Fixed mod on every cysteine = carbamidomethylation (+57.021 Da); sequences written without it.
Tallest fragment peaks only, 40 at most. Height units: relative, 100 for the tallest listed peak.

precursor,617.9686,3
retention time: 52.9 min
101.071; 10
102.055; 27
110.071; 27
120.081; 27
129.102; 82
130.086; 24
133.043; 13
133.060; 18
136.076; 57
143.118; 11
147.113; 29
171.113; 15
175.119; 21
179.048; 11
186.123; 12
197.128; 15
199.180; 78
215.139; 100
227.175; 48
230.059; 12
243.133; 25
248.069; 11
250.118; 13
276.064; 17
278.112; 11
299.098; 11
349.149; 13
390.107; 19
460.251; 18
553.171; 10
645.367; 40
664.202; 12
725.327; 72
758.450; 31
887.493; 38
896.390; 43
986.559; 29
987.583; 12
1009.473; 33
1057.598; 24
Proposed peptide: LENCN(+0.98)YAVELGKNQAK (confidence 50%) / LEN(+0.98)CNYAVELGKNQAK (confidence 45%)
Protein: Plastin-2 (LCP1, P13796)
Ion assignments under the best match: 101.071 -> Imm-Q, 102.055 -> Imm-E, 129.102 -> y1-H2O, 130.086 -> y1-NH3, 133.043 -> Imm-C(cam), 136.076 -> Imm-Y, 147.113 -> y1, 215.139 -> a2, 243.133 -> b2, 390.107 -> internal-NCN(+0.98), 460.251 -> y4, 553.171 -> internal-NCN(+0.98)Y, 645.367 -> y6, 758.450 -> y7, 887.493 -> y8, 986.559 -> y9, 1057.598 -> y10

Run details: The sample derives from Homo sapiens. Recorded for this sample: material: peripheral blood mononuclear cells; treatment: inflammatory stimulation plus dexamethasone; extract: cytoplasmic proteins. Digestion of the proteins employed trypsin. Fragment ions were generated by HCD.